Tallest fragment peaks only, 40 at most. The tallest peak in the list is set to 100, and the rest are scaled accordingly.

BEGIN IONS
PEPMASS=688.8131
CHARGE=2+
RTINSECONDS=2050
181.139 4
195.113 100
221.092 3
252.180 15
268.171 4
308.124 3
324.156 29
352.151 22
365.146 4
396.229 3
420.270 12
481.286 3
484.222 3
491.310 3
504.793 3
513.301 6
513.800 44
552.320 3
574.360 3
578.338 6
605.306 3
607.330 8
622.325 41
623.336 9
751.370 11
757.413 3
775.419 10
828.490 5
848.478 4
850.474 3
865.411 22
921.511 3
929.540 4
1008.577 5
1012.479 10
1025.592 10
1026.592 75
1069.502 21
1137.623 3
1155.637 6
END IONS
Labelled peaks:
181.139	y1 +R(+6)
268.171	y2 +S
396.229	y3 +Q
622.325	y5 +PE
751.370	y6 +E
865.411	y7 +N
1012.479	y8 +F
1069.502	y9 +G
308.124	b3 +SGY
365.146	b4 +G
Peptide: SGYGFNEPEQSR(+6)
Chance of being right: 99%
Chemical formula: C52[13C]6H83N17O22 | Share of listed intensity explained: 23% | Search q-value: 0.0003 | From protein: DBIRD complex subunit ZNF326 (ZNF326, Q5BKZ1) | Residues: 91-102 | Organism: Homo sapiens | Neutral mass: 1375.612 Da | Stretches of unproven order: S1-Y3, P8-E9

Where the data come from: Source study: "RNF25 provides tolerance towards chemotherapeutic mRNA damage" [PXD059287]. The sample originates from Homo sapiens. Sample details: strain: HAP1; material: cells; dose: 5 µM; time: 4 hours; extract: diGly (ubiquitin remnant) peptide enrichment. Cleaved with trypsin. Fragmentation by HCD; spectra measured on Q Exactive Plus.